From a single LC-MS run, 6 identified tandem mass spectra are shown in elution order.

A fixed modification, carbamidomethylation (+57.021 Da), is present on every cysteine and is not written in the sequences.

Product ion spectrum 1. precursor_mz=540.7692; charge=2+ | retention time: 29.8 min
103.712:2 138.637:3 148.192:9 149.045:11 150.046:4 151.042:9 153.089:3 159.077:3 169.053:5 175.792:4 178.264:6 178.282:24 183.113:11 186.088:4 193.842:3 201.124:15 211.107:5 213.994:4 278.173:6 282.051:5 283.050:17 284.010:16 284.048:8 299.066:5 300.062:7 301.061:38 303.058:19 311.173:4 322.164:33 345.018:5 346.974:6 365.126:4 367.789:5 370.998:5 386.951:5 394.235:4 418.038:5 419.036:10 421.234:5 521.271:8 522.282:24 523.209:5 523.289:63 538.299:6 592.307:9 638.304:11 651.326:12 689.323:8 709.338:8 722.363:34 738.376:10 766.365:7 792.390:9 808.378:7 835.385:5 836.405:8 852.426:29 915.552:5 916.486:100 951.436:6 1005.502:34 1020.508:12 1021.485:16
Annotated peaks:
y(4)+: 538.299
y(6)+: 738.376
y(7)+: 852.426
z(2)+: 322.164
z(3)+: 421.234
z(4)+: 522.282
z(5)+: 651.326
z(6)+: 722.363
z(7)+: 836.405
c(8)+: 916.486
y(4)-NH3+: 521.271
z(4)+H+: 523.289
b(2)-H2O+: 211.107
a(2)+: 201.124
Best candidate: EVNAETVRY [99%]
Modified residues: none
Formula: C46H73N13O17
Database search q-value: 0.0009

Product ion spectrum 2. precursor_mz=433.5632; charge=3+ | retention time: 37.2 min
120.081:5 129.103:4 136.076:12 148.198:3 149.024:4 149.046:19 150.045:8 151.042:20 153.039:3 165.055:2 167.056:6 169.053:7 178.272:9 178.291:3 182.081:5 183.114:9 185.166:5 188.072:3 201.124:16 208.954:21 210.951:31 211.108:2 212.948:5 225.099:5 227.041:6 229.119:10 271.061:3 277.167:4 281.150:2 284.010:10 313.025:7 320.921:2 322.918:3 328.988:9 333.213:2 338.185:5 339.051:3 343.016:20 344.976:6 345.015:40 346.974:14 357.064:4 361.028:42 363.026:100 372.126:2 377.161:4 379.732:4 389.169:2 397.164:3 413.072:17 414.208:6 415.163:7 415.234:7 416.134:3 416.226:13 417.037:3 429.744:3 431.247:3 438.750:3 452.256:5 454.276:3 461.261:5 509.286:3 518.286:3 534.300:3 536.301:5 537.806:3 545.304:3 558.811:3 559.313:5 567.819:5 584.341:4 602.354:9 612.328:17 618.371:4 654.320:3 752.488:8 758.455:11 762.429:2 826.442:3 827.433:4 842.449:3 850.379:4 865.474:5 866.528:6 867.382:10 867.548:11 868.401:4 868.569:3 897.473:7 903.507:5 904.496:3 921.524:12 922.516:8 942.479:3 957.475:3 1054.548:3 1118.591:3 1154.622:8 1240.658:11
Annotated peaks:
y(1)+: 182.081
y(2)+: 281.150
y(6)+: 842.449
y(7)+: 957.475
z(6)+: 826.442
z(8)+: 1054.548
b(2)+: 229.119
b(7)+: 904.496
b(9)++: 559.313
c(5)+: 602.354
c(6)+: 758.455
c(6)++: 379.732
c(7)+: 921.524
c(7)++: 461.261
c(8)++: 518.286
c(9)++: 567.819
z(9)+H+: 1154.622
b(2)-H2O+: 211.108
a(2)+: 201.124
immonium Y: 136.076
Best candidate: EVLDKRYNVY [90%]
Modified residues: none
Formula: C59H91N15O18
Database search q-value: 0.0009

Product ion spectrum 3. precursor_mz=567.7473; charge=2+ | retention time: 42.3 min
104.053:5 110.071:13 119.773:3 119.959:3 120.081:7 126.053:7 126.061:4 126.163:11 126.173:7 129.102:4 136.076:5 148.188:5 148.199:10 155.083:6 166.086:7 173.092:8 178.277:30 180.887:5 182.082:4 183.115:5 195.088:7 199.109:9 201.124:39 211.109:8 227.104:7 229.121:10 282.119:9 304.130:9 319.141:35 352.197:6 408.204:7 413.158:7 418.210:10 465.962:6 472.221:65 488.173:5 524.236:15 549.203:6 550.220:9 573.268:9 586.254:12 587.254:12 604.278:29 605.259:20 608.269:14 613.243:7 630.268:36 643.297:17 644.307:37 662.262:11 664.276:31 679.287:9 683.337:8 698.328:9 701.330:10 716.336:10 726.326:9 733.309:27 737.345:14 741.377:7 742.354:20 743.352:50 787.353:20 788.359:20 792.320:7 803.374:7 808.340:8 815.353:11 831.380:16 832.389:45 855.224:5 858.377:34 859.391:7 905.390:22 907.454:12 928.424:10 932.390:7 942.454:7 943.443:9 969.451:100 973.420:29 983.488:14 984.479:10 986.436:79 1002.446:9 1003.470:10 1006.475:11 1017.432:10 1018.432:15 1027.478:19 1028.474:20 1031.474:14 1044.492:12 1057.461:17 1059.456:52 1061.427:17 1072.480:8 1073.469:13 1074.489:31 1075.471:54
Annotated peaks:
y(1)+: 166.086
y(6)+: 716.336
y(7)+: 803.374
z(5)+: 643.297
z(7)+: 787.353
b(6)+: 613.243
b(7)+: 726.326
c(6)+: 630.268
c(7)+: 743.352
c(8)+: 858.377
c(9)+: 986.436
y(6)-H2O+: 698.328
z(5)+H+: 644.307
z(6)+H+: 701.330
z(7)+H+: 788.359
a(2)+: 173.092
a(3)+: 304.130
SGH internal: 282.119
MSGH internal: 413.158
immonium M: 104.053
immonium H: 110.071
immonium F: 120.081
Best candidate: EAMSGHIDQF [99%]
Modified residues: none
Formula: C48H71N13O17S
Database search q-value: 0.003

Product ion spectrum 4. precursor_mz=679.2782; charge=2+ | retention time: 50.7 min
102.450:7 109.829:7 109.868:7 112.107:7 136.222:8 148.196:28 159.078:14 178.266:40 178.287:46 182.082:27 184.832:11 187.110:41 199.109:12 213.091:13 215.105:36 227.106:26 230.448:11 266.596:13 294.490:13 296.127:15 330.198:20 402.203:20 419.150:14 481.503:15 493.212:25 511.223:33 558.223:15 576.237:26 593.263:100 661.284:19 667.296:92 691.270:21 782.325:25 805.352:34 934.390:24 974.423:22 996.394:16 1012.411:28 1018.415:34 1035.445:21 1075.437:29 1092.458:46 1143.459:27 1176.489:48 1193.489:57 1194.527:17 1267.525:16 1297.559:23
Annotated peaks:
y(1)+: 182.082
y(6)+: 667.296
y(7)+: 782.325
y(9)+: 1012.411
y(10)+: 1143.459
z(9)+: 996.394
b(2)+: 215.105
b(5)+: 576.237
b(6)+: 691.270
b(9)+: 1018.415
b(10)+: 1075.437
b(11)+: 1176.489
c(5)+: 593.263
c(7)+: 805.352
c(8)+: 934.390
c(9)+: 1035.445
c(10)+: 1092.458
c(11)+: 1193.489
b(5)-H2O+: 558.223
a(2)+: 187.110
TG internal: 159.078
PE-CO internal: 199.109
PE internal: 227.106
Best candidate: DVMTEDPETGTY [99%]
Modified residues: none
Formula: C56H84N12O25S
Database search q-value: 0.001

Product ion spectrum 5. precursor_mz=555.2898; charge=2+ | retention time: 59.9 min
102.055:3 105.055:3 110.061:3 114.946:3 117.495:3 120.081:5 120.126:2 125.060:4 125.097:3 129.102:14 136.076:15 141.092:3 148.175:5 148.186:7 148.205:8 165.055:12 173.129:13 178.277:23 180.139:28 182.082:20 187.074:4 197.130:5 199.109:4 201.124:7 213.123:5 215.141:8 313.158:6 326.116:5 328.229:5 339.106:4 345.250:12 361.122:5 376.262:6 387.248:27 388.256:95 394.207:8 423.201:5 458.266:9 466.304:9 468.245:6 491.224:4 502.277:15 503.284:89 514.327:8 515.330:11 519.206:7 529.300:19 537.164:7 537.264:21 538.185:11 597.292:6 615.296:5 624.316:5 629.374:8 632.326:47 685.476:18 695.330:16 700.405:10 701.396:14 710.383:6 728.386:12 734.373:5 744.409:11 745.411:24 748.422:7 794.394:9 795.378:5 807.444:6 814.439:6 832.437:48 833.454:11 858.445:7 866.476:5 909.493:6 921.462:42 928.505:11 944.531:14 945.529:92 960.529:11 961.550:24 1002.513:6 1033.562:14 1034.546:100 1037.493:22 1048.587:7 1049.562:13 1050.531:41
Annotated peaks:
y(1)+: 182.082
b(5)+: 615.296
b(6)+: 728.386
b(8)+: 928.505
c(3)+: 388.256
c(4)+: 503.284
c(5)+: 632.326
c(6)+: 745.411
c(7)+: 832.437
c(8)+: 945.529
b(4)-H2O+: 468.245
b(5)-H2O+: 597.292
b(6)-H2O+: 710.383
c(3)-H+: 387.248
c(4)-H+: 502.277
a(1)+: 102.055
a(2)+: 215.141
immonium Y: 136.076
Best candidate: ELKDEISLY [99%]
Modified residues: none
Formula: C50H80N10O18
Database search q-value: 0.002

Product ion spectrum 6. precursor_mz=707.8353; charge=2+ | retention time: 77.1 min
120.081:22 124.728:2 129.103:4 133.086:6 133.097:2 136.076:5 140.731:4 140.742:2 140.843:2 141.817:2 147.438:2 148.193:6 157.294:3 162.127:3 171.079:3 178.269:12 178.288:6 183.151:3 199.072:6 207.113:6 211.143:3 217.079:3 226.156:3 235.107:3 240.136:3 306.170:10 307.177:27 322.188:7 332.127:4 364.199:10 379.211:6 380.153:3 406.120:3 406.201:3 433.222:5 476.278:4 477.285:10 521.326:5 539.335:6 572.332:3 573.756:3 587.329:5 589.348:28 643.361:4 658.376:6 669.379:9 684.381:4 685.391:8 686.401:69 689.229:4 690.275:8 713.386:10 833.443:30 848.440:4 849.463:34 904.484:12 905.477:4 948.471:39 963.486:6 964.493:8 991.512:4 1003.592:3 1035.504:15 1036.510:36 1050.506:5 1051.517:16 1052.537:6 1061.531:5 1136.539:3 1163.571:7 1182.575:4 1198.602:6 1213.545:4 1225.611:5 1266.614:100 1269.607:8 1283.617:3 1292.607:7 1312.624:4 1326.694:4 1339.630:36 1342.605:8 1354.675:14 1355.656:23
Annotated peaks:
y(2)+: 322.188
y(3)+: 379.211
y(5)+: 589.348
y(6)+: 686.401
y(7)+: 849.463
y(8)+: 964.493
y(9)+: 1051.517
y(10)+: 1198.602
z(2)+: 306.170
z(4)+: 476.278
z(7)+: 833.443
z(8)+: 948.471
z(9)+: 1035.504
z(10)+: 1182.575
z(11)+: 1269.607
b(2)+: 217.079
c(11)+: 1266.614
y(6)-NH3+: 669.379
z(2)+H+: 307.177
z(3)+H+: 364.199
z(4)+H+: 477.285
z(9)+H+: 1036.510
b(2)-H2O+: 199.072
PL-CO internal: 183.151
SF-CO internal: 207.113
PL internal: 211.143
SF internal: 235.107
immonium F: 120.081
immonium Y: 136.076
Best candidate: ESFSDYPPLGRF [99%]
Modified residues: none
Formula: C66H91N15O20
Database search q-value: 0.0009

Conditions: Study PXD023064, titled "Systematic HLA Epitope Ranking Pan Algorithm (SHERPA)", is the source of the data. Sampled organism(s): Homo sapiens. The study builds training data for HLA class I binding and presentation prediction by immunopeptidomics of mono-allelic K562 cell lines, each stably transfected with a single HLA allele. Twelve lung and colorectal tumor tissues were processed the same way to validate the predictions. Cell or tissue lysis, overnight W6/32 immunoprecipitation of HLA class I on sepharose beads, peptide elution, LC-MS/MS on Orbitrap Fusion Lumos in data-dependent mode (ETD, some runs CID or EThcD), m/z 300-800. Enzyme field: none; sample not digested. The instrument was Orbitrap Fusion Lumos, and the fragmentation method was EThcD.